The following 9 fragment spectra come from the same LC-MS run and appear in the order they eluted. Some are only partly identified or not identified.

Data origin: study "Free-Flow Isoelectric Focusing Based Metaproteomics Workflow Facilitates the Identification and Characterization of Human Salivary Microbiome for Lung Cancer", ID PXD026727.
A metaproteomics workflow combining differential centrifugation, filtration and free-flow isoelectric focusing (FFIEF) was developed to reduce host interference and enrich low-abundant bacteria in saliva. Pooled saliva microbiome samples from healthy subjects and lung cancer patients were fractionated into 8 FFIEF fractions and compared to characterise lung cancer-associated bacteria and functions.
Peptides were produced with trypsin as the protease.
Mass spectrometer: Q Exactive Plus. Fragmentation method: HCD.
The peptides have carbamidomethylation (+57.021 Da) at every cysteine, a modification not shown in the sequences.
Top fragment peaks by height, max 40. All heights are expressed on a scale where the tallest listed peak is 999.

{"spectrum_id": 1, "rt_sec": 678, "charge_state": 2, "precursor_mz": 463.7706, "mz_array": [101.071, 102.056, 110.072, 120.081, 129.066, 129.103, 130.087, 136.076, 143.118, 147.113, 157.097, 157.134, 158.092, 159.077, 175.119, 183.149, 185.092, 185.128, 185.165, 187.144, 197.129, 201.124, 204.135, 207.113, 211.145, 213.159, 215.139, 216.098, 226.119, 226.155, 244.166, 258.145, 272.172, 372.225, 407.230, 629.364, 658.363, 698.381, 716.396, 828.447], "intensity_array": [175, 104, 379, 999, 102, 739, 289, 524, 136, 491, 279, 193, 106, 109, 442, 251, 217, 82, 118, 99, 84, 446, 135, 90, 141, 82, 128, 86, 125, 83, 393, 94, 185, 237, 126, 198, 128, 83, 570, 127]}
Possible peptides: unassigned

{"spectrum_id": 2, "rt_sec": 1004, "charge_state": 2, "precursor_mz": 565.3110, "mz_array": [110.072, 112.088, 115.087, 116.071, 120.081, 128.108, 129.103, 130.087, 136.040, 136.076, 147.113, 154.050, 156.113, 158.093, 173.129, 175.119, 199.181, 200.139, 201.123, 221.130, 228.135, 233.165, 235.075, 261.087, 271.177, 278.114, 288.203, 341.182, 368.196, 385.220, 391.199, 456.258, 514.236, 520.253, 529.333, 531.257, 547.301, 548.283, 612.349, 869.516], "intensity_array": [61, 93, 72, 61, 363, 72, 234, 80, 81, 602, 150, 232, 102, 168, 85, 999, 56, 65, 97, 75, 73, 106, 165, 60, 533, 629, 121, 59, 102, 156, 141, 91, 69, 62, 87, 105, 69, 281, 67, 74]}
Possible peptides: unidentified

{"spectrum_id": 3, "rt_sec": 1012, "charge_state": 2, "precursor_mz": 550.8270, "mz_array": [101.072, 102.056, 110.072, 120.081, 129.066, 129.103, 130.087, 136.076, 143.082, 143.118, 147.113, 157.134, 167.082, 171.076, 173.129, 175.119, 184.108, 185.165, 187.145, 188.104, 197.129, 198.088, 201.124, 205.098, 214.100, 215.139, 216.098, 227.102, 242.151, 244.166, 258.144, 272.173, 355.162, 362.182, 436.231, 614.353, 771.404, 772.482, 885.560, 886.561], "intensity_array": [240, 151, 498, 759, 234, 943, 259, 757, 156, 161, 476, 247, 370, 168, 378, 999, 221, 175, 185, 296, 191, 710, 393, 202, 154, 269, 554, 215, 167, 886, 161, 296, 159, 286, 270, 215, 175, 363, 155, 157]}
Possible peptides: {"NTINEIIKR": 0.80}
Ions assigned: 175.119 [y1]; 772.482 [y6]; 885.560 [y7]; 216.098 [b2]; 198.088 [b2-H2O]; 188.104 [a2]; 102.056 [immonium E]; 886.561 [y7 isotope]

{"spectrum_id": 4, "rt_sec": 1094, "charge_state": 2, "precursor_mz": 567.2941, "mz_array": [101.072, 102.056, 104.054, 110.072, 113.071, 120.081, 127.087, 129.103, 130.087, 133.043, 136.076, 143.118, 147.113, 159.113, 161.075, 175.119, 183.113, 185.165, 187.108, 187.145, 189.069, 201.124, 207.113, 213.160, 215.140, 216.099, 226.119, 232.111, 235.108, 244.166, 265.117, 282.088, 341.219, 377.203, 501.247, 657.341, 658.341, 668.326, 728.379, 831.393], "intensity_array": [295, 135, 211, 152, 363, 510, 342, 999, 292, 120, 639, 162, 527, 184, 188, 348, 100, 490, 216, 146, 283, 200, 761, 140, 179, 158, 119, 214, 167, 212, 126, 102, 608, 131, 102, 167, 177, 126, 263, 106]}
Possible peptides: none found

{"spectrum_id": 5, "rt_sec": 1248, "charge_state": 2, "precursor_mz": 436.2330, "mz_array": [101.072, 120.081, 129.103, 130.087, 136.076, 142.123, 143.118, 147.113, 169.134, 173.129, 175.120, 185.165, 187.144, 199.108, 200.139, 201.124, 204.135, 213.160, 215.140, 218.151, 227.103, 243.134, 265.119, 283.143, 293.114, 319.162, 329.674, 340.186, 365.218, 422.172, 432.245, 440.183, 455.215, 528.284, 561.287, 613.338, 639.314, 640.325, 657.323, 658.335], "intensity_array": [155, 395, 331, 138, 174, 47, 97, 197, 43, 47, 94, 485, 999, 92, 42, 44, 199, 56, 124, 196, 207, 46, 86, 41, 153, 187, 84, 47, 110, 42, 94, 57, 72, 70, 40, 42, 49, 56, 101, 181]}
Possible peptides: {"TLEYFAK": 0.95}
Chemical formula: C42H62N8O12
Precursor error: +3.1 ppm
Backbone bonds with an ion: 5 of 6
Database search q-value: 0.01
Ions assigned: 147.113 [y1]; 218.151 [y2]; 365.218 [y3]; 528.284 [y4]; 657.323 [y5]; 215.140 [b2]; 129.103 [y1-H2O]; 130.087 [y1-NH3]; 200.139 [y2-H2O]; 201.124 [y2-NH3]; 639.314 [y5-H2O]; 187.144 [a2]; 243.134 [int. LE]; 265.119 [int. EY-CO]; 293.114 [int. EY]; 422.172 [int. EYF-H2O]; 440.183 [int. EYF]; 120.081 [immonium F]; 136.076 [immonium Y]

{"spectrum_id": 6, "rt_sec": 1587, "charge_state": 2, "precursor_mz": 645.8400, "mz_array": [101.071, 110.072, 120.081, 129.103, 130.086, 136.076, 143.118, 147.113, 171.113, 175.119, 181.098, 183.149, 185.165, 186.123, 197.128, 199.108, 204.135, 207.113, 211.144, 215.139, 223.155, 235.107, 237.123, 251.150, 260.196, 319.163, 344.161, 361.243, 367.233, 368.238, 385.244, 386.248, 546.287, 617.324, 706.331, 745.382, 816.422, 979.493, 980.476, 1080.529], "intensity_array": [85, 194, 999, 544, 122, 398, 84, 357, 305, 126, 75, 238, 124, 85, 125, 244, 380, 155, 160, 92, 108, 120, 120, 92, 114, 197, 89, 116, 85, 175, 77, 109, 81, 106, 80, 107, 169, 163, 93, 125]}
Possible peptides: no reliable match

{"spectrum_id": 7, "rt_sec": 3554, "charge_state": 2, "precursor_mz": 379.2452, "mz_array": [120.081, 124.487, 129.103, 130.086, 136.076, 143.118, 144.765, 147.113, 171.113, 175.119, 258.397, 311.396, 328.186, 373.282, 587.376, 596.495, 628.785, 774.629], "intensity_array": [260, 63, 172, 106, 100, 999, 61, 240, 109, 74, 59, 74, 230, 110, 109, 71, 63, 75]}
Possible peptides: no peptide assigned

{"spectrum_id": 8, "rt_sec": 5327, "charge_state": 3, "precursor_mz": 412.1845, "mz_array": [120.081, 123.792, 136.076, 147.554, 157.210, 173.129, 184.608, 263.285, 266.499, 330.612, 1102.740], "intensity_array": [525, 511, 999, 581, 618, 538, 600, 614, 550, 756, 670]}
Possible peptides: {"DGDEENVGPFR": 0.25}
Ions assigned: 120.081 [immonium F]

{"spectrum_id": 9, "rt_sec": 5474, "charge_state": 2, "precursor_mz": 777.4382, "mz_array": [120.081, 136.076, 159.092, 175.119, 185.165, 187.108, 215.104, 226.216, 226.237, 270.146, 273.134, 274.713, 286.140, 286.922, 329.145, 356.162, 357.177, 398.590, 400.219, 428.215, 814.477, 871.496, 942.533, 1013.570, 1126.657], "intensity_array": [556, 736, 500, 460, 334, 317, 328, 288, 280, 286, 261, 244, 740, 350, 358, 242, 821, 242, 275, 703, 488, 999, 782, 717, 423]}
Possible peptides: none found